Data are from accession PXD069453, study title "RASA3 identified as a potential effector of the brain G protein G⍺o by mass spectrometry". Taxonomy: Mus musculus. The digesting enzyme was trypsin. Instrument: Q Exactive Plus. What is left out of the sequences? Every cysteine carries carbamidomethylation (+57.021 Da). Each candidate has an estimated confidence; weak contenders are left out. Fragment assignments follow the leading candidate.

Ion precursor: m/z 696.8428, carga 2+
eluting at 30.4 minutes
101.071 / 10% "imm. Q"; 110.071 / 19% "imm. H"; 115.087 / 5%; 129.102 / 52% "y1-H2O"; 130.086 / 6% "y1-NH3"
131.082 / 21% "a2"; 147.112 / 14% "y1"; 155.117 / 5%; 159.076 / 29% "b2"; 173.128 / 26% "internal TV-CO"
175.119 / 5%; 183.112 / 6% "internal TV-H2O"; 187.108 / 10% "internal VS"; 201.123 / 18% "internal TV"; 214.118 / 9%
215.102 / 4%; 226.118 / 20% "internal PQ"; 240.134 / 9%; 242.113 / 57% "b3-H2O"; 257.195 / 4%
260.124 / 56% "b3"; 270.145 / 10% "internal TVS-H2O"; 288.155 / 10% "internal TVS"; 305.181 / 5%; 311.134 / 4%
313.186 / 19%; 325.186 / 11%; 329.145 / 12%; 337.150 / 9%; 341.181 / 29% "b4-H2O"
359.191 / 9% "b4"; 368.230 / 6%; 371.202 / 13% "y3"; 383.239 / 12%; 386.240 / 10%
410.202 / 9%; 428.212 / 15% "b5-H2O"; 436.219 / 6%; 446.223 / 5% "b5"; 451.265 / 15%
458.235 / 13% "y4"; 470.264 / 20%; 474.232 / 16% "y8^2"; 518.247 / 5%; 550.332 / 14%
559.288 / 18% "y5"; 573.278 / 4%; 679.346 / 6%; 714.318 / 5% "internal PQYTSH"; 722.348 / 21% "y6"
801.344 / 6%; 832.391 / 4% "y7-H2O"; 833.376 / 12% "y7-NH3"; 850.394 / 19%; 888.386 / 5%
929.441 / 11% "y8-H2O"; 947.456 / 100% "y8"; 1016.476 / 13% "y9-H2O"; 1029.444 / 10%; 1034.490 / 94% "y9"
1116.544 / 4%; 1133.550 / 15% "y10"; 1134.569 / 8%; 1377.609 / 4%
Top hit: SATVSPQYTSHSK
Match probability: 0.99
Modifications: none | Precursor mass error: +2.1 ppm | Backbone bonds with an ion: 9 of 12 | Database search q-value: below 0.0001 | Protein: Sorbin and SH3 domain containing 1 (Sorbs1, A0A5F8MPJ2) | Protein's organism: Mus musculus | Precursor neutral mass: 1391.671 Da | Order not fixed by the main ion series: S1-A2, P6-Q7, H11-S12